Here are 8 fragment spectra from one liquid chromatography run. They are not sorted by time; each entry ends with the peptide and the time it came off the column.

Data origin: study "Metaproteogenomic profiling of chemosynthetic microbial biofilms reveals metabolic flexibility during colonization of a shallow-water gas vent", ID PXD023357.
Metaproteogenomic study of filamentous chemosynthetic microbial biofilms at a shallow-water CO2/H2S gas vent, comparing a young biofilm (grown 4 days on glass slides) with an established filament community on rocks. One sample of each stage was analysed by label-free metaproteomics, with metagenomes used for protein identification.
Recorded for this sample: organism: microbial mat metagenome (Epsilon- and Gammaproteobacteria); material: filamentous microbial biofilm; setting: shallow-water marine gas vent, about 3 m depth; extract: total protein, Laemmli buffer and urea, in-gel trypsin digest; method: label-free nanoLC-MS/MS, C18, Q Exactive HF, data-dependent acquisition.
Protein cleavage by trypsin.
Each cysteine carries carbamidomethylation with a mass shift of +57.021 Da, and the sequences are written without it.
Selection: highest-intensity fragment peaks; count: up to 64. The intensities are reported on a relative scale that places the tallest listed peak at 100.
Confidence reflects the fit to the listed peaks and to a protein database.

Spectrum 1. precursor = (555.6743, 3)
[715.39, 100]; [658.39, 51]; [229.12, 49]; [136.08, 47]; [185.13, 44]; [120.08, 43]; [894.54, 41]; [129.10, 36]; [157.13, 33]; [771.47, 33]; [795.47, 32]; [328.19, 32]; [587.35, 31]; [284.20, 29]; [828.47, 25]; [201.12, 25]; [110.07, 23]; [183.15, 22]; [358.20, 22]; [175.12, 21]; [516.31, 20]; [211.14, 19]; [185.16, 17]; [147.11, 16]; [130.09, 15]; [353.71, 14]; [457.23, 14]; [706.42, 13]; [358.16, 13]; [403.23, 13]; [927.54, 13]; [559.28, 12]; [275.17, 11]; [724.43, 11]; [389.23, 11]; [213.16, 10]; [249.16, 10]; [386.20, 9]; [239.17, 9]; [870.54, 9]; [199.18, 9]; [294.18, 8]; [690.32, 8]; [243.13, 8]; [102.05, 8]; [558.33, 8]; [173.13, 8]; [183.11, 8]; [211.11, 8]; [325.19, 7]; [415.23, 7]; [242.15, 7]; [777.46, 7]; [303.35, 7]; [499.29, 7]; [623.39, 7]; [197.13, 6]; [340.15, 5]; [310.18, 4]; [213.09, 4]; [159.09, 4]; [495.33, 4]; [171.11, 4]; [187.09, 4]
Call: KGPVLQTAVIAAIQGAK (high, 99%)
Interpreted peaks:
| m/z | ion |
|---|---|
| 147.11 | y1+ |
| 275.17 | y3+ |
| 403.23 | y4+ |
| 516.31 | y5+ |
| 587.35 | y6+ |
| 294.18 | y6++ |
| 658.39 | y7+ |
| 771.47 | y8+ |
| 870.54 | y9+ |
| 495.33 | b5+ |
| 623.39 | b6+ |
| 724.43 | b7+ |
| 795.47 | b8+ |
| 894.54 | b9+ |
| 129.10 | y1-H2O+ |
| 130.09 | y1-NH3+ |
| 201.12 | y2-NH3+ |
| 386.20 | y4-NH3+ |
| 499.29 | y5-NH3+ |
| 183.11 | b4-NH3++ |
| 706.42 | b7-H2O+ |
| 353.71 | b7-H2O++ |
| 777.46 | b8-H2O+ |
| 389.23 | b8-H2O++ |
| 284.20 | internal AVI |
Elution time: 132.3 minutes

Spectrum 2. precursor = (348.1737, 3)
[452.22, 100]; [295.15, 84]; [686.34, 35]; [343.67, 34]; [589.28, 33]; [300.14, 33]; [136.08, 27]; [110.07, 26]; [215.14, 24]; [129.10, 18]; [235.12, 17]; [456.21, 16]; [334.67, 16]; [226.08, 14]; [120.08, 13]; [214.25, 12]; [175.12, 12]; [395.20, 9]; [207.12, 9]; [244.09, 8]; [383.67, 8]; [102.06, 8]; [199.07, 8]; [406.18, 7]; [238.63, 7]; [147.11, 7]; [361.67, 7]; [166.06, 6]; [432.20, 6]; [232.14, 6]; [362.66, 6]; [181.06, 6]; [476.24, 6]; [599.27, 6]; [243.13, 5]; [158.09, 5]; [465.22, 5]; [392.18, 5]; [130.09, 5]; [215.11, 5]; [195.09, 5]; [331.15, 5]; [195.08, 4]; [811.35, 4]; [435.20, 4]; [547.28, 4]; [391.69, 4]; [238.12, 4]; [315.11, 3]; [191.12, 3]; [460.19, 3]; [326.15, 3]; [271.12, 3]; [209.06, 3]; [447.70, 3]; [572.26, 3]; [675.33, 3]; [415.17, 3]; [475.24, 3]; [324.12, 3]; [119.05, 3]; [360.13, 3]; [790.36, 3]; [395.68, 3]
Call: LENPHGYGR (high, 99%)
Interpreted peaks:
| m/z | ion |
|---|---|
| 175.12 | y1+ |
| 232.14 | y2+ |
| 395.20 | y3+ |
| 452.22 | y4+ |
| 589.28 | y5+ |
| 295.15 | y5++ |
| 686.34 | y6+ |
| 343.67 | y6++ |
| 465.22 | y8++ |
| 243.13 | b2+ |
| 158.09 | y1-NH3+ |
| 215.11 | y2-NH3+ |
| 435.20 | y4-NH3+ |
| 572.26 | y5-NH3+ |
| 392.18 | y7-NH3++ |
| 456.21 | y8-H2O++ |
| 215.14 | a2+ |
| 195.09 | internal HG |
| 207.12 | internal PH-CO |
| 226.08 | internal EN-H2O |
| 235.12 | internal PH |
| 244.09 | internal EN |
| 415.17 | internal HGYG |
| 102.06 | E immonium |
| 110.07 | H immonium |
| 136.08 | Y immonium |
Elution time: 36.2 minutes

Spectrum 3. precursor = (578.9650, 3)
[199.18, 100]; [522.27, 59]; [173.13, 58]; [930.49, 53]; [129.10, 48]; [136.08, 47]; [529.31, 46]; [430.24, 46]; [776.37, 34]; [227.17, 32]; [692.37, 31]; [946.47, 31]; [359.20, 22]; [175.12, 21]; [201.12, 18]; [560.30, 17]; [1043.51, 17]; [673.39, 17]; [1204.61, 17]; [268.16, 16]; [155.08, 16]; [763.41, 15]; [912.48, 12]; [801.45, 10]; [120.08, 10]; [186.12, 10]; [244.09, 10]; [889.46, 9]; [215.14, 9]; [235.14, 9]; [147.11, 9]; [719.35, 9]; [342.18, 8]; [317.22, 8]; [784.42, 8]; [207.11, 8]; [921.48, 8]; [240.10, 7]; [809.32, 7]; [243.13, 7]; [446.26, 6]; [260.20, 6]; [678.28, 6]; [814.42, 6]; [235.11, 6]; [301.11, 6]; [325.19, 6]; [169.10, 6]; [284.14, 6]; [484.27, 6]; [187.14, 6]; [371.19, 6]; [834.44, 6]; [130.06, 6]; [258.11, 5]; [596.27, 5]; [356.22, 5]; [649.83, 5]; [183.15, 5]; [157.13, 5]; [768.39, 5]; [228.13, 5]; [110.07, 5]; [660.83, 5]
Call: SLDSKPWSAAYVAPSR (high, 99%)
Interpreted peaks:
| m/z | ion |
|---|---|
| 175.12 | y1+ |
| 359.20 | y3+ |
| 430.24 | y4+ |
| 529.31 | y5+ |
| 692.37 | y6+ |
| 763.41 | y7+ |
| 834.44 | y8+ |
| 921.48 | y9+ |
| 1204.61 | y11+ |
| 201.12 | b2+ |
| 1043.51 | b10+ |
| 342.18 | y3-NH3+ |
| 207.11 | y4-NH3++ |
| 173.13 | a2+ |
| 169.10 | internal AP |
| 235.11 | internal AY |
| 268.16 | internal VAP |
| 284.14 | internal PW |
| 136.08 | Y immonium |
Elution time: 93.4 minutes

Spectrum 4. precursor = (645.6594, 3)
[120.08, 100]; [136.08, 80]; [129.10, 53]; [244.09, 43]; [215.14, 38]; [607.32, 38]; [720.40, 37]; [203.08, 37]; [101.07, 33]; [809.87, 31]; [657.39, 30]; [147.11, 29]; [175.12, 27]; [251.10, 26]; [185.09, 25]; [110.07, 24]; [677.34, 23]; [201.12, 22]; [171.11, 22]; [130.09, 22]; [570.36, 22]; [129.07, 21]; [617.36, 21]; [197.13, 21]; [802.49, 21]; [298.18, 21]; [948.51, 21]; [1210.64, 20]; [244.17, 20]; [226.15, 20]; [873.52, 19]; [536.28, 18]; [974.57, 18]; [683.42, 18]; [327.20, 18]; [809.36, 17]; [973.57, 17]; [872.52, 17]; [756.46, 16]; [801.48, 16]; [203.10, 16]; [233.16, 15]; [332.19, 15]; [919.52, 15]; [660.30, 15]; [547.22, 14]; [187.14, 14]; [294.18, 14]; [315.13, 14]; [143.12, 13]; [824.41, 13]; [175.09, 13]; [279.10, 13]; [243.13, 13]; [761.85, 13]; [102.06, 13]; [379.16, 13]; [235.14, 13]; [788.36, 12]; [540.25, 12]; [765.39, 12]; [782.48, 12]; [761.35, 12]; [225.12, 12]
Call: GDKDMIQAQDILANQFK (high, 99%)
Interpreted peaks:
| m/z | ion |
|---|---|
| 147.11 | y1+ |
| 294.18 | y2+ |
| 536.28 | y4+ |
| 607.32 | y5+ |
| 720.40 | y6+ |
| 948.51 | y8+ |
| 547.22 | b5+ |
| 660.30 | b6+ |
| 788.36 | b7+ |
| 129.10 | y1-H2O+ |
| 130.09 | y1-NH3+ |
| 315.13 | internal AQD |
| 101.07 | Q immonium |
| 120.08 | F immonium |
Elution time: 127.5 minutes

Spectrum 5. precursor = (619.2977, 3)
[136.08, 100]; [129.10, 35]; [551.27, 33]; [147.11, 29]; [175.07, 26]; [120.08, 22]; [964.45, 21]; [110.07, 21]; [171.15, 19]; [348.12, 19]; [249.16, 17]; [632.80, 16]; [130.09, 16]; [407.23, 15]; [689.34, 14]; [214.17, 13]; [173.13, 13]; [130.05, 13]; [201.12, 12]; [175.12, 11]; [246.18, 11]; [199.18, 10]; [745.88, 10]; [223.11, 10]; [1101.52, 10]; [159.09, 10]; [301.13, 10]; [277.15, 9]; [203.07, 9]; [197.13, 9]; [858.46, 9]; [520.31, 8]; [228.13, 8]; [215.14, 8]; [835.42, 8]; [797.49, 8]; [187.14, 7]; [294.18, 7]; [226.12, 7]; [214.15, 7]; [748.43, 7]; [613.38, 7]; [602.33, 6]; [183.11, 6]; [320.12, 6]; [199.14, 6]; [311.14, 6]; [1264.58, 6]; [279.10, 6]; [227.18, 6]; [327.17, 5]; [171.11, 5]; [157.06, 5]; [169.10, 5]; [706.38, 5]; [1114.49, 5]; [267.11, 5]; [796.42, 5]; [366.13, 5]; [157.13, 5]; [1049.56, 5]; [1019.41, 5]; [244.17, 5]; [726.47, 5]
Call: DSYLLYHEEMESLVK (high, 99%)
Interpreted peaks:
| m/z | ion |
|---|---|
| 147.11 | y1+ |
| 246.18 | y2+ |
| 706.38 | y6+ |
| 835.42 | y7+ |
| 964.45 | y8+ |
| 1101.52 | y9+ |
| 551.27 | y9++ |
| 1264.58 | y10+ |
| 632.80 | y10++ |
| 689.34 | y11++ |
| 745.88 | y12++ |
| 203.07 | b2+ |
| 366.13 | b3+ |
| 129.10 | y1-H2O+ |
| 130.09 | y1-NH3+ |
| 215.14 | y4-NH3++ |
| 348.12 | b3-H2O+ |
| 175.07 | a2+ |
| 173.13 | internal SL-CO |
| 183.11 | internal SL-H2O |
| 199.18 | internal LL-CO |
| 201.12 | internal SL |
| 227.18 | internal LL |
| 249.16 | internal YL-CO |
| 267.11 | internal HE |
| 277.15 | internal YL |
| 301.13 | internal YH |
| 110.07 | H immonium |
| 136.08 | Y immonium |
Elution time: 129.5 minutes

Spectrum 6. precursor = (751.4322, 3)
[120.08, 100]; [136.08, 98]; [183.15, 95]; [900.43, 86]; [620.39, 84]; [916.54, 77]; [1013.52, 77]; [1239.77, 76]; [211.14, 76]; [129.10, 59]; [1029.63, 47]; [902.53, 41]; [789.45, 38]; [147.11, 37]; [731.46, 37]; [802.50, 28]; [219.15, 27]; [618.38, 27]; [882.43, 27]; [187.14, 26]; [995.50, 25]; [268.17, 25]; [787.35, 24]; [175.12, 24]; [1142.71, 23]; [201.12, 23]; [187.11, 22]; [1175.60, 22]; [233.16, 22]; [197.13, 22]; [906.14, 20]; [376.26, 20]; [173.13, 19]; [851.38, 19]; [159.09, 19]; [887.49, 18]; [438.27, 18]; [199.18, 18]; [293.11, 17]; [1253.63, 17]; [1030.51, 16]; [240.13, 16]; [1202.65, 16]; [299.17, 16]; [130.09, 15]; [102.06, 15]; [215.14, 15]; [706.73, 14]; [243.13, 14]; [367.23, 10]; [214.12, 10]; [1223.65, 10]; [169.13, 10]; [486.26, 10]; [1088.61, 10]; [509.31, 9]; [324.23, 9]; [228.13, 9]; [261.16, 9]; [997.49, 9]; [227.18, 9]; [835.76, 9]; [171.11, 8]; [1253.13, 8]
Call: EGVEKDELIPLLNAILETKK (high, 99%)
Interpreted peaks:
| m/z | ion |
|---|---|
| 147.11 | y1+ |
| 376.26 | y3+ |
| 618.38 | y5+ |
| 731.46 | y6+ |
| 802.50 | y7+ |
| 916.54 | y8+ |
| 1029.63 | y9+ |
| 1142.71 | y10+ |
| 1239.77 | y11+ |
| 620.39 | y11++ |
| 787.35 | b7+ |
| 900.43 | b8+ |
| 1013.52 | b9+ |
| 1223.65 | b11+ |
| 129.10 | y1-H2O+ |
| 130.09 | y1-NH3+ |
| 882.43 | b8-H2O+ |
| 995.50 | b9-H2O+ |
| 102.06 | a1+ |
| 299.17 | internal LNA |
| 324.23 | internal LIP |
| 438.27 | internal PLLN |
| 486.26 | internal KDEL |
| 509.31 | internal PLLNA |
Elution time: 153.0 minutes

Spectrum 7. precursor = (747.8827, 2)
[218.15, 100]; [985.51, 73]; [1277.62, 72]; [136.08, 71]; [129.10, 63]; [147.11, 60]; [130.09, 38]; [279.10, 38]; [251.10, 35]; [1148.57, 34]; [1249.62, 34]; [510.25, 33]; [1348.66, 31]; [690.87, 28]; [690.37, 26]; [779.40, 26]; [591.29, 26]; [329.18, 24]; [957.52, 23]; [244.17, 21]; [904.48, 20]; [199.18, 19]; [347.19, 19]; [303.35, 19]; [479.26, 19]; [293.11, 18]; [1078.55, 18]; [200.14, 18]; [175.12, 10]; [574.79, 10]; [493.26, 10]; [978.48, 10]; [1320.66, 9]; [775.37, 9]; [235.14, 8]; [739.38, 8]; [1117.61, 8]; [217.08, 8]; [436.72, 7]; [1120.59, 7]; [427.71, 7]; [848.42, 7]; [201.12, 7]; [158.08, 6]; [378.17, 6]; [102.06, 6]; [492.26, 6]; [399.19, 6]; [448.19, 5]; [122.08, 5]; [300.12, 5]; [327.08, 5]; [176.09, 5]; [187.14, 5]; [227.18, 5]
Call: DYVGRPSPIYEAK (high, 99%)
Interpreted peaks:
| m/z | ion |
|---|---|
| 147.11 | y1+ |
| 218.15 | y2+ |
| 347.19 | y3+ |
| 510.25 | y4+ |
| 904.48 | y8+ |
| 1117.61 | y10+ |
| 690.37 | y12++ |
| 279.10 | b2+ |
| 378.17 | b3+ |
| 591.29 | b5+ |
| 775.37 | b7+ |
| 436.72 | b8++ |
| 985.51 | b9+ |
| 493.26 | b9++ |
| 1148.57 | b10+ |
| 574.79 | b10++ |
| 1277.62 | b11+ |
| 1348.66 | b12+ |
| 129.10 | y1-H2O+ |
| 130.09 | y1-NH3+ |
| 200.14 | y2-H2O+ |
| 201.12 | y2-NH3+ |
| 329.18 | y3-H2O+ |
| 427.71 | b8-H2O++ |
| 251.10 | a2+ |
| 957.52 | a9+ |
| 1120.59 | a10+ |
| 1249.62 | a11+ |
| 1320.66 | a12+ |
| 739.38 | prec-NH3++ |
| 293.11 | internal YE |
| 102.06 | E immonium |
| 136.08 | Y immonium |
| 690.87 | y12++ iso1 |
Elution time: 66.8 minutes

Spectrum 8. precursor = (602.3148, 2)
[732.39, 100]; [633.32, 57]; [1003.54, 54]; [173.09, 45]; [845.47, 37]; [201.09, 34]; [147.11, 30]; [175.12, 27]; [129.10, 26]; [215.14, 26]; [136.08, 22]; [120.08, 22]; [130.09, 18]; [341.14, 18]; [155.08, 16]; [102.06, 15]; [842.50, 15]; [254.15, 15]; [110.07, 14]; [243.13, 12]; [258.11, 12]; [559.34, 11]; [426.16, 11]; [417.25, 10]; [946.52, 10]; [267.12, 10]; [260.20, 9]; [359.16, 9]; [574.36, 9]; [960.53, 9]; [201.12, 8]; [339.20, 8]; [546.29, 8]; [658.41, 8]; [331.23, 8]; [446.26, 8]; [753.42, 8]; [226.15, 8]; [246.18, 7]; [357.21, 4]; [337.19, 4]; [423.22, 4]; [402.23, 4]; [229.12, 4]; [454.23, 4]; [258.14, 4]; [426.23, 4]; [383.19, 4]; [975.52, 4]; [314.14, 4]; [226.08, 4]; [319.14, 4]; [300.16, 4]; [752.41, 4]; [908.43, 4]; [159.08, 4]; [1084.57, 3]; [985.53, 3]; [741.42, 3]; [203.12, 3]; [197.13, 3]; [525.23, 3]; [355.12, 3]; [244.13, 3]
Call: AEGTIVSELER (high, 99%)
Interpreted peaks:
| m/z | ion |
|---|---|
| 175.12 | y1+ |
| 417.25 | y3+ |
| 546.29 | y4+ |
| 633.32 | y5+ |
| 732.39 | y6+ |
| 845.47 | y7+ |
| 946.52 | y8+ |
| 1003.54 | y9+ |
| 201.09 | b2+ |
| 258.11 | b3+ |
| 359.16 | b4+ |
| 985.53 | y9-H2O+ |
| 341.14 | b4-H2O+ |
| 454.23 | b5-H2O+ |
| 173.09 | a2+ |
| 159.08 | internal GT |
| 197.13 | internal TI-H2O |
| 215.14 | internal TI |
| 243.13 | internal EL |
| 102.06 | E immonium |
Elution time: 96.3 minutes